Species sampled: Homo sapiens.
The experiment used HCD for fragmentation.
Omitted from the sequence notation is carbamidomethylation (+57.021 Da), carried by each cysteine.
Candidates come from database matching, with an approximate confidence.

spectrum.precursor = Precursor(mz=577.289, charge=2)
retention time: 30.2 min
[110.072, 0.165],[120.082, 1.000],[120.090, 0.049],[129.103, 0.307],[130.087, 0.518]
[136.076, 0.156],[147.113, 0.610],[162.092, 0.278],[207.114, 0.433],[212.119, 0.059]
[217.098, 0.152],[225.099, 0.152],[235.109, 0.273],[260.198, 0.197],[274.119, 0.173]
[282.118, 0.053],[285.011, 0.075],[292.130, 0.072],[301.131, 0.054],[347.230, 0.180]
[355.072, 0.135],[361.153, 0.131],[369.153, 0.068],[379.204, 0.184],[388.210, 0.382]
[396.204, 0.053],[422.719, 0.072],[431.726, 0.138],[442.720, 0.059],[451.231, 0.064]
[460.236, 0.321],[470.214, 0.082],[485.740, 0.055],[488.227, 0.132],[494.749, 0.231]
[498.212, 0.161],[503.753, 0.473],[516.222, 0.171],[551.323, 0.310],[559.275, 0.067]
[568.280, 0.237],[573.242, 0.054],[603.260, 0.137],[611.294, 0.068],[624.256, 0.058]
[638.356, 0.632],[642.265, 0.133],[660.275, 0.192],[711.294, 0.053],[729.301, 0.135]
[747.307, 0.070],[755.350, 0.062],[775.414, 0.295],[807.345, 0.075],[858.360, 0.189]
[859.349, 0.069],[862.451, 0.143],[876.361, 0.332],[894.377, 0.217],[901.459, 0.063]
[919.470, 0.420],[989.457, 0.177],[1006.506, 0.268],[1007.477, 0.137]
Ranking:
#1 FSGSHSGFSIK (0.99)
Calculated mass: 1152.5564 Da | Intensity explained: 84% | Cleavages seen: 10 of 10 | Protein: Cathepsin O (CTSO, P43234) | Neutral mass: 1152.563 Da | Residues the ladder does not order: none
Identified fragments: 147.113 = y1, 260.198 = y2, 347.230 = y3, 551.323 = y5, 638.356 = y6, 775.414 = y7, 388.210 = y7 2+, 862.451 = y8, 431.726 = y8 2+, 919.470 = y9, 460.236 = y9 2+, 1006.506 = y10, 503.753 = y10 2+, 235.109 = b2, 292.130 = b3, 516.222 = b5, 603.260 = b6, 660.275 = b7, 807.345 = b8, 894.377 = b9, 129.103 = y1-H2O, 130.087 = y1-NH3, 379.204 = y7-H2O 2+, 422.719 = y8-H2O 2+, 901.459 = y9-H2O, 451.231 = y9-H2O 2+, 494.749 = y10-H2O 2+, 217.098 = b2-H2O, 274.119 = b3-H2O, 361.153 = b4-H2O, 498.212 = b5-H2O, 642.265 = b7-H2O, 876.361 = b9-H2O, 989.457 = b10-H2O, 207.114 = a2, 488.227 = a5, 568.280 = parent-H2O 2+, 225.099 = internal-SH, 282.118 = internal-GSH, 369.153 = internal-SGSH, 110.072 = Imm-H, 120.082 = Imm-F